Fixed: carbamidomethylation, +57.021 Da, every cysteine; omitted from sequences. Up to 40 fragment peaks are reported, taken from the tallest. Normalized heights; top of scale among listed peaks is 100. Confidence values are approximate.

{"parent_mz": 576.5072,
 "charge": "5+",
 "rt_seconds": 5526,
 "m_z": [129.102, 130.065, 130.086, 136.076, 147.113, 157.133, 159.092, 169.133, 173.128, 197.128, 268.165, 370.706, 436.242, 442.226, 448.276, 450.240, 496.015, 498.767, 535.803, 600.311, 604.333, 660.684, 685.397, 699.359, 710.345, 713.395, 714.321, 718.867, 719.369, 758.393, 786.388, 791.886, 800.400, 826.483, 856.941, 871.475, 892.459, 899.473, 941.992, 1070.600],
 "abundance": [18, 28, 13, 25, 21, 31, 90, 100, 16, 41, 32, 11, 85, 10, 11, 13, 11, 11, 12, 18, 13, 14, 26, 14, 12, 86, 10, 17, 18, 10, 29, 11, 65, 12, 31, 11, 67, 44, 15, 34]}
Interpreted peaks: 147.113 = y1, 448.276 = y4, 826.483 = y7, 1070.600 = y9, 535.803 = y9^2, 604.333 = y10^2, 718.867 = y12^2, 800.400 = y13^2, 856.941 = y14^2, 892.459 = y15^2, 941.992 = y16^2, 660.684 = y17^3, 713.395 = b6, 899.473 = b7, 450.240 = b7^2, 498.767 = b8^2, 129.102 = y1-H2O, 130.086 = y1-NH3, 791.886 = y13-NH3^2, 173.128 = a2, 685.397 = a6, 871.475 = a7, 169.133 = internal-PV-CO, 197.128 = internal-PV, 268.165 = internal-PVA, 136.076 = imm. Y, 159.092 = imm. W, 719.369 = y12^2 iso1
Top candidate: LSLRNEWPVAIYNDHPFHQLTTVK
Assignment confidence: 0.99
Calculated monoisotopic mass: 2877.4926 Da; Intensity explained: 76%; Backbone bonds with an ion: 12 of 23; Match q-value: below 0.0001; Protein match: non-specific serine/threonine protein kinase (LOC113492874, A0A7E5VDN2); Protein's organism: Trichoplusia ni; Precursor neutral mass: 2877.500 Da; Order not shown by the fragments: L1-E6, N13-D14, P16-F17, H18-L20, T21-V23

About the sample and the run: Sampled organism(s): Trichoplusia ni. The sample: strain: High Five cells; material: purified recombinant human UBR4/KCMF1/CALM1 complex with copurified insect proteins; extract: HisTrap affinity and size-exclusion purification. The protease used was trypsin. Instrument and fragmentation method: Orbitrap Exploris 480, HCD.